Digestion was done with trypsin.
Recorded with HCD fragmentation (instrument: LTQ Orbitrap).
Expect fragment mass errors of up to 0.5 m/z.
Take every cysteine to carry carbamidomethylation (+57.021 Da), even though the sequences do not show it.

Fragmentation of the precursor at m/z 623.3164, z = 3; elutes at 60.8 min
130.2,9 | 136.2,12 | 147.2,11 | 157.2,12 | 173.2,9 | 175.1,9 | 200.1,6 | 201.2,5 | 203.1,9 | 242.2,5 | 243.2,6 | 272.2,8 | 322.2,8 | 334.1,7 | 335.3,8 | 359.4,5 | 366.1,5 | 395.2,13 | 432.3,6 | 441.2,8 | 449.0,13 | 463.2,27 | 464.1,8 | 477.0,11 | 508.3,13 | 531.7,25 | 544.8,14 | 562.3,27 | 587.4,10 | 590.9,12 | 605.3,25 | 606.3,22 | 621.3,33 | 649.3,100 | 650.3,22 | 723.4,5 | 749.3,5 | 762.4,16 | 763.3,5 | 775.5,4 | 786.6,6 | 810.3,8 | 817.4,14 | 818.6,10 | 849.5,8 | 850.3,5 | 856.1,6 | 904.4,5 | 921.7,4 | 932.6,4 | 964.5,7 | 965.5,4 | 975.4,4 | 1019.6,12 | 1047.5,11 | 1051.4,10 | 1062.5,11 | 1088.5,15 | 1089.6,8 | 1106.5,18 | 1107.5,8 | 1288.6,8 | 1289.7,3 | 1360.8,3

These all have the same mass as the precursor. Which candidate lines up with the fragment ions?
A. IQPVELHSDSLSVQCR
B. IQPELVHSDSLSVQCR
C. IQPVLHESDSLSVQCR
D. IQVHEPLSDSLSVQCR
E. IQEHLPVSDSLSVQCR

Pick E, IQEHLPVSDSLSVQCR. Count the b and y ions that match: 14 for A, 14 for B, 15 for C, 14 for D and 19 for E.

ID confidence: almost certain
Fragment annotation: 175.1 y1 | 335.3 y2 | 463.2 y3 | 562.3 y4 | 649.3 y5 | 762.4 y6 | 849.5 y7 | 964.5 y8 | 1051.4 y9 | 749.3 y13++ | 242.2 b2 | 508.3 b4 | 621.3 b5 | 817.4 b7 | 904.4 b8 | 1019.6 b9 | 1106.5 b10 | 157.2 y1-H2O | 1088.5 b10-H2O | 544.8 b10-H2O++ | 1288.6 b12-H2O | 464.1 y3 M+1 | 650.3 y5 M+1 | 763.3 y6 M+1 | 850.3 y7 M+1 | 965.5 y8 M+1 | 1089.6 b10-H2O M+1 | 1107.5 b10 M+1